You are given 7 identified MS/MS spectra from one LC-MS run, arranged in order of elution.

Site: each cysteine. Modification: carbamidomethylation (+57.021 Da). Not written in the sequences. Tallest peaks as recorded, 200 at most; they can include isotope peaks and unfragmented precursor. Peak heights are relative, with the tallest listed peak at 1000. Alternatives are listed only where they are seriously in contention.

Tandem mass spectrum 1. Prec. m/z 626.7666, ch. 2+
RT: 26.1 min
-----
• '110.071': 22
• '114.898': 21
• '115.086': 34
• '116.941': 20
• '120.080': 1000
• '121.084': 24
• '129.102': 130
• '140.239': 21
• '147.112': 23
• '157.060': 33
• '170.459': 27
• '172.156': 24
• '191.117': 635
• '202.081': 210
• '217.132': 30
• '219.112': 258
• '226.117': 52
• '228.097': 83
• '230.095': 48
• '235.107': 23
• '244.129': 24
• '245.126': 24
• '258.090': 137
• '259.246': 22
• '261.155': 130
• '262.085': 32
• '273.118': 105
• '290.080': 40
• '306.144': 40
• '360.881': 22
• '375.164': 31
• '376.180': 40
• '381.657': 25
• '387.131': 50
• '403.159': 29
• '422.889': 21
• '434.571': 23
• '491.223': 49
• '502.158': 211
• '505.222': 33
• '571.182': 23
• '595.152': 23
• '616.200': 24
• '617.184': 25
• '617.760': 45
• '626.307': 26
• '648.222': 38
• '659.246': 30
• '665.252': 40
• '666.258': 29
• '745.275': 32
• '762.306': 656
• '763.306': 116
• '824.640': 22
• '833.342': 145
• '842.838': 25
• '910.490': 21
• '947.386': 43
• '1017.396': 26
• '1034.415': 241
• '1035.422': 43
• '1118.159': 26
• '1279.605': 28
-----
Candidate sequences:
1) AFSNAPCEDNK	almost certain
Modified residues: only the fixed ones
Error: -0.3 ppm
Explained intensity: 86%
Measured neutral mass: 1251.519 Da
Assigned peaks: 120.080 -> Imm-F; 121.084 -> Imm-F M+1; 129.102 -> y1-H2O; 147.112 -> y1; 191.117 -> a2; 202.081 -> int SN; 219.112 -> b2; 230.095 -> int PC-CO; 235.107 -> int FS; 244.129 -> y2-NH3; 258.090 -> int PC; 261.155 -> y2; 262.085 -> int CE-CO; 273.118 -> int SNA; 290.080 -> int CE; 306.144 -> b3; 376.180 -> y3; 381.657 -> y6++; 387.131 -> int PCE; 403.159 -> b4-NH3; 491.223 -> b5; 502.158 -> int PCED; 505.222 -> y4; 616.200 -> int PCEDN; 617.760 -> p-H2O++; 648.222 -> y5-NH3; 665.252 -> y5; 666.258 -> y5 M+1; 745.275 -> y6-NH3; 762.306 -> y6; 763.306 -> y6 M+1; 833.342 -> y7; 947.386 -> y8; 1017.396 -> y9-NH3; 1034.415 -> y9; 1035.422 -> y9 M+1

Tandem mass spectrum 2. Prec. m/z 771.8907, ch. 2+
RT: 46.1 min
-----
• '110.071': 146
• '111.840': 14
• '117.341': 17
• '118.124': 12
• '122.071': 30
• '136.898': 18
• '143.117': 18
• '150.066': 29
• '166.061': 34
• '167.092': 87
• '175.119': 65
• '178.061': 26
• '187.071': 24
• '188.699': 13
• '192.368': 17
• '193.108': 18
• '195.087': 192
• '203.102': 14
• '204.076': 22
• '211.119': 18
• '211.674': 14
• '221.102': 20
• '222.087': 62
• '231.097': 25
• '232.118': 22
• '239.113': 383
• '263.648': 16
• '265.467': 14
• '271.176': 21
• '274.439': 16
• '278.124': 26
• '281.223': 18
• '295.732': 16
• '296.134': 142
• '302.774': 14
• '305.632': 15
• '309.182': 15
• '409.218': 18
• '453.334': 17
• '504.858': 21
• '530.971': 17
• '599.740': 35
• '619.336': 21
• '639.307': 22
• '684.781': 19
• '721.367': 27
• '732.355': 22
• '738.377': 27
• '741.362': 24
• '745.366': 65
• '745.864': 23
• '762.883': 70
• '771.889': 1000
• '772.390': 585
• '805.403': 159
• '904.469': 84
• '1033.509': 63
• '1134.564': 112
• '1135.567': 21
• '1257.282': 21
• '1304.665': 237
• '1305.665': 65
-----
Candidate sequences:
1) THGLTEVGETETIR	almost certain
Modified residues: none
Error: -1.1 ppm
Explained intensity: 83%
Measured neutral mass: 1541.767 Da
Assigned peaks: 110.071 -> Imm-H; 167.092 -> int HG-CO; 175.119 -> y1; 187.071 -> int GE; 195.087 -> int HG; 203.102 -> int TE-CO; 211.119 -> a2; 221.102 -> b2-H2O; 231.097 -> int TE; 239.113 -> b2; 271.176 -> y2-NH3; 278.124 -> b3-H2O; 296.134 -> b3; 409.218 -> b4; 619.336 -> y5; 639.307 -> b6; 721.367 -> y13++; 738.377 -> b7; 762.883 -> p-H2O++; 771.889 -> p++; 772.390 -> p++ M+1; 805.403 -> y7; 904.469 -> y8; 1033.509 -> y9; 1134.564 -> y10; 1135.567 -> y10 M+1; 1304.665 -> y12; 1305.665 -> y12 M+1

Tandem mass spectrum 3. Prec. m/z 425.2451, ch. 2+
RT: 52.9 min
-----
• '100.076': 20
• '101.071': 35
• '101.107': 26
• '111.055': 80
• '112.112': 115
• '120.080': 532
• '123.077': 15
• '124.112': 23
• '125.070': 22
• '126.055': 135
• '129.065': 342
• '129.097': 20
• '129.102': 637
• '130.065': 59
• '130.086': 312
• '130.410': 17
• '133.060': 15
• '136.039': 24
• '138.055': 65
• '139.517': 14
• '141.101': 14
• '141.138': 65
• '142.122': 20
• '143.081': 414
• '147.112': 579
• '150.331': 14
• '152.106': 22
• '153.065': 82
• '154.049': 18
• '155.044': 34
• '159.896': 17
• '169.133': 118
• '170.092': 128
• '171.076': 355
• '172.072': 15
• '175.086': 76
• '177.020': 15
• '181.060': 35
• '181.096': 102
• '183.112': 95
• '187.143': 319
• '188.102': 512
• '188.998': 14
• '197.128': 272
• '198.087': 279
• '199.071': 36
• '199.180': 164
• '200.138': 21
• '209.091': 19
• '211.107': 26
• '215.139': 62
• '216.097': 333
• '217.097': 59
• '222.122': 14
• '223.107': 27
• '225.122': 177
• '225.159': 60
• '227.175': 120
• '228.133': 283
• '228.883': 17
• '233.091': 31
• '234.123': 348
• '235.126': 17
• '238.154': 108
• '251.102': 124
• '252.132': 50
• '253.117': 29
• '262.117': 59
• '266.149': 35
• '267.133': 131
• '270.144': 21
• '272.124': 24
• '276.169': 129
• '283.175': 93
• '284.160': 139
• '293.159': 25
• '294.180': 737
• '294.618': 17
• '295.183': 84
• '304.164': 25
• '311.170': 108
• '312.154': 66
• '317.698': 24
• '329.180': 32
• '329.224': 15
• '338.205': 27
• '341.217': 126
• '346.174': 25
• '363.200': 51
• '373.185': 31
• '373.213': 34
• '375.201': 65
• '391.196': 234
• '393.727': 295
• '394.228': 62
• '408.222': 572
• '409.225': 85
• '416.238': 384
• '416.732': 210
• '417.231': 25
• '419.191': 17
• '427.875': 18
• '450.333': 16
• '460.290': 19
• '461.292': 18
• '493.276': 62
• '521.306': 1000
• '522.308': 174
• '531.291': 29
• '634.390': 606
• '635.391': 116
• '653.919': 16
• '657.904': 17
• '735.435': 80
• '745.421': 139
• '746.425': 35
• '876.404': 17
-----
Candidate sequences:
1) NTIINFK	almost certain
Modified residues: none
Error: +0.1 ppm
Explained intensity: 67%
Measured neutral mass: 848.476 Da
Assigned peaks: 101.107 -> Imm-K; 120.080 -> Imm-F; 129.102 -> y1-H2O; 130.086 -> y1-NH3; 147.112 -> y1; 187.143 -> int TI-CO; 188.102 -> a2; 197.128 -> int TI-H2O; 198.087 -> b2-H2O; 199.071 -> b2-NH3; 199.180 -> int II-CO; 200.138 -> int IN-CO; 215.139 -> int TI; 216.097 -> b2; 227.175 -> int II; 228.133 -> int IN; 234.123 -> int NF-CO; 235.126 -> int NF-CO M+1; 262.117 -> int NF; 276.169 -> y2-H2O; 294.180 -> y2; 295.183 -> y2 M+1; 311.170 -> b3-H2O; 312.154 -> b3-NH3; 317.698 -> y5++; 329.180 -> b3; 341.217 -> int IIN; 375.201 -> int INF; 391.196 -> y3-NH3; 408.222 -> y3; 409.225 -> y3 M+1; 416.238 -> p-H2O++; 416.732 -> p-NH3++; 417.231 -> p-NH3++ M+1; 521.306 -> y4; 522.308 -> y4 M+1; 634.390 -> y5; 635.391 -> y5 M+1; 735.435 -> y6

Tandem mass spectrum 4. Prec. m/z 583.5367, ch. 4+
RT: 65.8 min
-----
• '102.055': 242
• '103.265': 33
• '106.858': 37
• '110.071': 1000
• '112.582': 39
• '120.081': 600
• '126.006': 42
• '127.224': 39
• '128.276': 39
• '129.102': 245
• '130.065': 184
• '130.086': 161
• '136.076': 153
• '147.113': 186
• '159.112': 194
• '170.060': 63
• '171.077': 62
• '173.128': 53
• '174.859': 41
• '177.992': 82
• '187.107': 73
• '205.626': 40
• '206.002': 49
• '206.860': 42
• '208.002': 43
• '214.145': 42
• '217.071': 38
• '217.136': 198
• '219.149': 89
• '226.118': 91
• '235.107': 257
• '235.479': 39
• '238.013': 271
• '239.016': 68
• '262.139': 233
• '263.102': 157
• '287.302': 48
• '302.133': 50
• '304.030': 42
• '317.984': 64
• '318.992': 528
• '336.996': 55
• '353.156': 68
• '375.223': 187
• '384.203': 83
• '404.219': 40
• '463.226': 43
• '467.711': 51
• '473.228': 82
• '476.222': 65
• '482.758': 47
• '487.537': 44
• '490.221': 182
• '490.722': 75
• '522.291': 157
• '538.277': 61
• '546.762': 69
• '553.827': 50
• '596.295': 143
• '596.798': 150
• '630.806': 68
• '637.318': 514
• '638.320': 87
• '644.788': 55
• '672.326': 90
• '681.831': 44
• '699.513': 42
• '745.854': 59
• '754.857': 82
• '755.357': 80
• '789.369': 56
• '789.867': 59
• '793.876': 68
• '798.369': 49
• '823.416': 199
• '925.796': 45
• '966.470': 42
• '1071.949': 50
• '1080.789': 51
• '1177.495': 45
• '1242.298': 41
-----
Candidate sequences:
1) FVHSENQHLVSTESVDFLDK	almost certain
Modified residues: none
Error: -0.1 ppm
Explained intensity: 61%
Measured neutral mass: 2330.118 Da
Assigned peaks: 102.055 -> Imm-E; 110.071 -> Imm-H; 120.081 -> Imm-F; 129.102 -> y1-H2O; 130.086 -> y1-NH3; 147.113 -> y1; 159.112 -> int VS-CO; 187.107 -> int VS; 219.149 -> a2; 235.107 -> int DF-CO; 262.139 -> y2; 263.102 -> int DF; 302.133 -> int SVD; 375.223 -> y3; 384.203 -> b3; 490.221 -> b8++; 490.722 -> b8++ M+1; 522.291 -> y4; 546.762 -> b9++; 596.295 -> b10++; 596.798 -> b10++ M+1; 630.806 -> b11-H2O++; 637.318 -> y5; 638.320 -> y5 M+1; 745.854 -> b13-H2O++; 754.857 -> b13++; 755.357 -> b13++ M+1; 789.369 -> b14-H2O++; 789.867 -> b14-NH3++; 798.369 -> b14++; 823.416 -> y7

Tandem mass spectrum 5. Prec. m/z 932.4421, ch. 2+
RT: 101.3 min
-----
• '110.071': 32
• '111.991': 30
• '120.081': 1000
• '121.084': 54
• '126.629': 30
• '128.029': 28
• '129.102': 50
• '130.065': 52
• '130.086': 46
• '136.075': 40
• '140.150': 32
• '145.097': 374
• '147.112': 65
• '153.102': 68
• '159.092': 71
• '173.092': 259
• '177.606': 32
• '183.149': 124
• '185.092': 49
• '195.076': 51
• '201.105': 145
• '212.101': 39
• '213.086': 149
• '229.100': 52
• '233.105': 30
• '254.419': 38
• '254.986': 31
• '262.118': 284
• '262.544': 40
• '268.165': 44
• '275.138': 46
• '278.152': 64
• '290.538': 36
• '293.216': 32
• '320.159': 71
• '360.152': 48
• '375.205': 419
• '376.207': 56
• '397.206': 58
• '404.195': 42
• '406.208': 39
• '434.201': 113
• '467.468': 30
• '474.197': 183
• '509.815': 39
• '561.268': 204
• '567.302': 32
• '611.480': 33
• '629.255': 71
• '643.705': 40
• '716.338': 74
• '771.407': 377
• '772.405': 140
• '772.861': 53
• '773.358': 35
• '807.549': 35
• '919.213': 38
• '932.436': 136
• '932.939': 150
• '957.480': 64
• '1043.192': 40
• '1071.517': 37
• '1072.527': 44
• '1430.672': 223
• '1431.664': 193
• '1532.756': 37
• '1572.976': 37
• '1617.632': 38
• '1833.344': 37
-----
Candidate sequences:
1) TAFNPDFNWPIGEPMK	almost certain
Modified residues: none
Error: +1.9 ppm
Explained intensity: 80%
Measured neutral mass: 1862.870 Da
Assigned peaks: 120.081 -> Imm-F; 121.084 -> Imm-F M+1; 129.102 -> y1-H2O; 130.086 -> y1-NH3; 145.097 -> a2; 147.112 -> y1; 159.092 -> Imm-W; 173.092 -> b2; 185.092 -> int PD-CO; 201.105 -> int PM-CO; 212.101 -> int NP; 213.086 -> int PD; 229.100 -> int PM; 262.118 -> int FN; 268.165 -> int PIG; 278.152 -> y2; 320.159 -> b3; 360.152 -> int PDF; 375.205 -> y3; 376.207 -> y3 M+1; 397.206 -> int PIGE; 406.208 -> a4; 434.201 -> b4; 474.197 -> int FNPD; 561.268 -> y5; 629.255 -> b6-NH3; 771.407 -> y7; 772.405 -> y7 M+1; 772.861 -> y13++; 773.358 -> y13++ M+1; 932.436 -> p++; 932.939 -> p++ M+1; 957.480 -> y8; 1071.517 -> y9; 1072.527 -> y9 M+1; 1430.672 -> y12; 1431.664 -> y12 M+1

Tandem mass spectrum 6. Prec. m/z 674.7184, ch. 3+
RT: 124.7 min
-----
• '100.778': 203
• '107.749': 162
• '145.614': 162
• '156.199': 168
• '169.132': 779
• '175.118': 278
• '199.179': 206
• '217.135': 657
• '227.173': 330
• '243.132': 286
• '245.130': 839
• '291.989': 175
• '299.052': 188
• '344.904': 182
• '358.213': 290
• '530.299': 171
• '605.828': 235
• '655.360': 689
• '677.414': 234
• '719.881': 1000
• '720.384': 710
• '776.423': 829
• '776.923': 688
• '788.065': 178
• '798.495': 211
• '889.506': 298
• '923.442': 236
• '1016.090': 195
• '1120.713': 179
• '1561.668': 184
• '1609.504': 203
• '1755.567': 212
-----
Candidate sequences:
1) LMLLLEVISGEALPRPDR	highly likely
Modified residues: none
Error: -0.5 ppm
Explained intensity: 65%
Measured neutral mass: 2021.133 Da
Assigned peaks: 175.118 -> y1; 199.179 -> int LL-CO; 217.135 -> a2; 227.173 -> int LL; 243.132 -> int LE; 245.130 -> b2; 358.213 -> b3; 605.828 -> y11++; 655.360 -> y12++; 719.881 -> y13++; 720.384 -> y13++ M+1; 776.423 -> y14++; 776.923 -> y14++ M+1; 889.506 -> y16++

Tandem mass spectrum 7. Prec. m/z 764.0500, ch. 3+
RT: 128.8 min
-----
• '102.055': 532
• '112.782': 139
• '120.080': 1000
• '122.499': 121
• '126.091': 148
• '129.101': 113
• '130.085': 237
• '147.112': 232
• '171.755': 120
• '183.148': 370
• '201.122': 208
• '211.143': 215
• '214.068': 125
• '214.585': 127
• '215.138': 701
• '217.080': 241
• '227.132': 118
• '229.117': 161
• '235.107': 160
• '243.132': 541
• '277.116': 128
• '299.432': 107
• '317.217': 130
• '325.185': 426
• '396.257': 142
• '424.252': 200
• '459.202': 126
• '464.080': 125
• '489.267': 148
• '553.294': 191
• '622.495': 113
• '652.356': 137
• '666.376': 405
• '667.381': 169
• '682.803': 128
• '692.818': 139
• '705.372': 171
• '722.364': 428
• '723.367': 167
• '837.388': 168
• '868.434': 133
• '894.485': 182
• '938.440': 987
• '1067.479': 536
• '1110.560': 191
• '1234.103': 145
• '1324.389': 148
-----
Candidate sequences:
1) LEPINVEVTDLETDFEEGLK	almost certain
Modified residues: none
Error: +0.8 ppm
Explained intensity: 78%
Measured neutral mass: 2289.128 Da
Assigned peaks: 102.055 -> Imm-E; 120.080 -> Imm-F; 129.101 -> y1-H2O; 130.085 -> y1-NH3; 147.112 -> y1; 183.148 -> int PI-CO; 201.122 -> int VT; 211.143 -> int PI; 215.138 -> a2; 217.080 -> int TD; 229.117 -> int VE; 243.132 -> b2; 277.116 -> int FE; 317.217 -> y3; 325.185 -> int PIN; 424.252 -> int PINV; 459.202 -> int TDLE; 553.294 -> int PINVE; 652.356 -> int PINVEV; 666.376 -> b6; 667.381 -> b6 M+1; 722.364 -> y6; 723.367 -> y6 M+1; 837.388 -> y7; 894.485 -> b8; 938.440 -> y8; 1067.479 -> y9; 1110.560 -> b10

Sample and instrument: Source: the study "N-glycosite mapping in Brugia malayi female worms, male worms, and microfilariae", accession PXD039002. This sample is of Brugia malayi origin. Sample conditions: material: whole worms; time: adult female; treatment: PNGase F deglycosylation in 18O water; extract: total tryptic peptides (no enrichment). Proteins were proteolysed with trypsin. For these measurements the instrument was Q Exactive and fragmentation was done by HCD.